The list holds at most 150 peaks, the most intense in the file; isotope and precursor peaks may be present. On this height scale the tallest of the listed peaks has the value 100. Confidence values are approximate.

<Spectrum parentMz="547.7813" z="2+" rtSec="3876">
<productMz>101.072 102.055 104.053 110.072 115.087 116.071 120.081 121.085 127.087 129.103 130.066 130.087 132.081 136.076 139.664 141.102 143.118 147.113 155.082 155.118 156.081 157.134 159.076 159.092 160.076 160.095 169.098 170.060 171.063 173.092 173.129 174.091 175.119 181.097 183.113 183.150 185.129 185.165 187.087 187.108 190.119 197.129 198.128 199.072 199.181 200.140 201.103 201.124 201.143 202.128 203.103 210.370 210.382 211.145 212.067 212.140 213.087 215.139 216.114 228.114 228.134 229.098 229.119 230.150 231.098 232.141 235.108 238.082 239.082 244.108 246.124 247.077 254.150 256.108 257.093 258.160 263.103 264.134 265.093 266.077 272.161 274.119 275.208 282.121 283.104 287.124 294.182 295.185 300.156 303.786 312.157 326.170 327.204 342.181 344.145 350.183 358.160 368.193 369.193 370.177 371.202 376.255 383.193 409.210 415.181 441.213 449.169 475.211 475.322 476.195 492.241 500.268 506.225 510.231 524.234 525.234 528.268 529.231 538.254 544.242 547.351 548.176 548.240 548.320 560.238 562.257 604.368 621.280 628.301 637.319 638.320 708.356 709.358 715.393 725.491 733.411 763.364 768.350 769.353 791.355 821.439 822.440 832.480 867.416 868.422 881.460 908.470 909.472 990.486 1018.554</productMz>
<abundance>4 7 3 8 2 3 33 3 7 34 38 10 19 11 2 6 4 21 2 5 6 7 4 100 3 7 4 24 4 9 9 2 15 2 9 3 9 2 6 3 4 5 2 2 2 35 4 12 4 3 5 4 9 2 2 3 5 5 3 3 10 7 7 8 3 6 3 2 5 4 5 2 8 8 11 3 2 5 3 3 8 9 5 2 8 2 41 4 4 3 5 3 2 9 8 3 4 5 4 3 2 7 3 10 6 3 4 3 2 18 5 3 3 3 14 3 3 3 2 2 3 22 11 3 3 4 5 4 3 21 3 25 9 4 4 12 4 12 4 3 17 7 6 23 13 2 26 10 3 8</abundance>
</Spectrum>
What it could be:
#1 WSLALDDFK (prob. 99%)
Modifications: none
Monoisotopic mass: 1093.5444 Da
Backbone bonds with an ion: 8 of 8
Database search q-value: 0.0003
Order not shown by the fragments: none
Peak labels: 120.081 (Imm-F), 121.085 (Imm-F M+1), 129.103 (y1-H2O), 130.087 (y1-NH3), 147.113 (y1), 159.092 (Imm-W), 160.095 (Imm-W M+1), 246.124 (a2), 254.150 (internal-SLA-H2O), 256.108 (b2-H2O), 272.161 (internal-SLA), 274.119 (b2), 294.182 (y2), 295.185 (y2 M+1), 300.156 (internal-ALD), 344.145 (internal-LDD), 409.210 (y3), 415.181 (internal-ALDD), 506.225 (y4-H2O), 524.234 (y4), 525.234 (y4 M+1), 637.319 (y5), 638.320 (y5 M+1), 708.356 (y6), 709.358 (y6 M+1), 821.439 (y7), 822.440 (y7 M+1), 908.470 (y8), 909.472 (y8 M+1)

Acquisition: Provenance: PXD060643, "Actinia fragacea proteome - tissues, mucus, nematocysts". The sample under study is from Actinia fragacea. Peptides were produced with trypsin as the protease. Mass spectrometer: Q Exactive HF. Fragmentation method: HCD.